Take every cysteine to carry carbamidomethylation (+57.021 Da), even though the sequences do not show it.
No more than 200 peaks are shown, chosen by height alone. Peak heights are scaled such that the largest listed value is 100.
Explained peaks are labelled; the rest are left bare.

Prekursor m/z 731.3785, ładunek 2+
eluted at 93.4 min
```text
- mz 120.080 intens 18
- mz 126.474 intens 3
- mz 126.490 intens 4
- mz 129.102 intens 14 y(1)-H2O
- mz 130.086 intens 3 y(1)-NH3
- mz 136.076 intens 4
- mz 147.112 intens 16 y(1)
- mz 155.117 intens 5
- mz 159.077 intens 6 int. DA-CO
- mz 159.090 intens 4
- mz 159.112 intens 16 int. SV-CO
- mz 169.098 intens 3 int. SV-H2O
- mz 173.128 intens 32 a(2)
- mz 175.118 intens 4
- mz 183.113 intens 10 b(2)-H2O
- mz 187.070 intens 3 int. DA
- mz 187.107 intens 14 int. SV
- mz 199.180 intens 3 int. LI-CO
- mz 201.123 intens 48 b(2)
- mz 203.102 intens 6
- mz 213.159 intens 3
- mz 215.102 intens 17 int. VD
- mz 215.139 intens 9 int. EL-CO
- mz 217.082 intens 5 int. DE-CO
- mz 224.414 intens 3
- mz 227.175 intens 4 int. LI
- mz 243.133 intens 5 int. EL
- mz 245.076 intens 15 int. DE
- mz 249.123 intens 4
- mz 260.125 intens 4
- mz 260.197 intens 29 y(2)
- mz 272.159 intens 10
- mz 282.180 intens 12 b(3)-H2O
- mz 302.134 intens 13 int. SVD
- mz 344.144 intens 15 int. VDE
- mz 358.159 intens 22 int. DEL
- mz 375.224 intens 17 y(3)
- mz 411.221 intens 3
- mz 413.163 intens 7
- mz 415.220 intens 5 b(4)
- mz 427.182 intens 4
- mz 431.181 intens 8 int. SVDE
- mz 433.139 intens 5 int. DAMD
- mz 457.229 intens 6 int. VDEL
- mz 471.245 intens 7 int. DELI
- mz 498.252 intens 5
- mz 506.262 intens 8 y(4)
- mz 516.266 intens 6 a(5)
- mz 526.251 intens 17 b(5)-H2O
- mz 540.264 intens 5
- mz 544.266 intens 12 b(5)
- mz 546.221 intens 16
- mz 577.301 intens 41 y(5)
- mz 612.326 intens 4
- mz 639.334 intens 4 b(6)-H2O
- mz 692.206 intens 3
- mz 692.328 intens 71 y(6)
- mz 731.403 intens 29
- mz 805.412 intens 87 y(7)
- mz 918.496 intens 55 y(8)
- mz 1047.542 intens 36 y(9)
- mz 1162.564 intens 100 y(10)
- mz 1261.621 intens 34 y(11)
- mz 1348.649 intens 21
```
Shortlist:
1. LSVDELIDAMDLK (99%)
PTMs: none | Formula: C63H108N14O23S | Calculated monoisotopic mass: 1460.7432 Da | Share of listed intensity explained: 83% | Bond coverage: 11 of 12 | Protein's organism: Sordaria macrospora | Order not fixed by the main ion series: L1-S2

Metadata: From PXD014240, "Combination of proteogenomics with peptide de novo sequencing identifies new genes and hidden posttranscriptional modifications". The sample analysed here came from Sordaria macrospora. Experimental condition: strain: R19027 (wild type); genotype: wild type; genome: PRJNA391581; material: mycelium; time: 7 days; medium: BMM liquid medium; method: trypsin digestion, pH 8. The peptides come from proteins digested with trypsin.